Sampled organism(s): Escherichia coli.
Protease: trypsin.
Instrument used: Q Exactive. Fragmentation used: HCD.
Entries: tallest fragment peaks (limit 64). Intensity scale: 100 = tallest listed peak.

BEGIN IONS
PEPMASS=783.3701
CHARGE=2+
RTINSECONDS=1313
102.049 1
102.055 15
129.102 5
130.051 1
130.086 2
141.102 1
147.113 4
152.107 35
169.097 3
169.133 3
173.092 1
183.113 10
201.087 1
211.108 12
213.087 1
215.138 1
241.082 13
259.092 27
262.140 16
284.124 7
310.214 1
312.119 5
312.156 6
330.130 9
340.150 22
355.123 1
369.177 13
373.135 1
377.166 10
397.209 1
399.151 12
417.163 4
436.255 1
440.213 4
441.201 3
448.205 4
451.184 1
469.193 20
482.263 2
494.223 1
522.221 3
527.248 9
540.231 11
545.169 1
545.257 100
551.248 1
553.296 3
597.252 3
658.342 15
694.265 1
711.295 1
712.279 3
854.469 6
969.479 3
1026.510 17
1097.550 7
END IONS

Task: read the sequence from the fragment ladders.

Converting the precursor at m/z 783.3701 (2+) to neutral mass gives 1564.726 Da.

The y-ion series, read from the C-terminus, with a start of 19.018 (water plus a proton):
y1 147.113: +128.095 = K
y2 262.140: +115.027 = D
y3 377.166: +115.026 = D
y4 448.205: +71.039 = A
y5 545.257: +97.052 = P
y6 658.342: +113.085 = L/I
y ion 854.469: +196.127 = tentatively P + V, order unknown
y ion 1026.510: +172.041 = tentatively D + G, order unknown
y ion 1097.550: +71.040 = A
From the end of the y ladder to the whole peptide (MH+): 468.18 = a gap, left open

b-ion series, N-terminus onward, starting at 1.007 (a proton):
b ion 211.108: +210.101 = a gap, left open
b ion 340.150: +129.042 = E
b ion 469.193: +129.043 = E
b ion 540.231: +71.038 = A
b ion 597.252: +57.021 = G
b ion 712.279: +115.027 = D

Partial sequence: <210.101>EEAGD<196.127>LPADDK. Read L as L or I.

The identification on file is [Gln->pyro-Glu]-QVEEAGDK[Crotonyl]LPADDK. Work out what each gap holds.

[Gln->pyro-Glu]-QV accounts for the 210.101 gap (calc. 210.100).
K[Crotonyl] accounts for the 196.127 gap (calc. 196.121).
Calculated mass 1564.726 Da; observed 1564.726 Da.

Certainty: very high
Assigned peaks: y1 147.113 | y2 262.140 | y3 377.166 | y4 448.205 | y5 545.257 | y6 658.342 | y7 854.469 | y9 1026.510 | y10 1097.550 | b2 211.108 | b3 340.150 | b4 469.193 | b5 540.231 | b6 597.252 | b7 712.279 | y1-H2O 129.102 | y1-NH3 130.086 | y5-H2O 527.248 | b4-H2O 451.184 | b5-H2O 522.221 | b7-H2O 694.265 | a2 183.113 | a3 312.156 | a4 441.201 | internal-PA-CO 141.102 | internal-PA 169.097 | internal-EA-CO 173.092 | internal-EA 201.087 | internal-EE-H2O 241.082 | internal-EE 259.092 | internal-PAD 284.124 | internal-K[Crotonyl]L 310.214 | internal-EEA-H2O 312.119 | internal-EEA 330.130 | internal-GDK[Crotonyl] 369.177 | internal-EAGD 373.135 | internal-LPAD 397.209 | internal-PADD 399.151 | internal-AGDK[Crotonyl] 440.213 | internal-GDK[Crotonyl]L 482.263 | imm E 102.055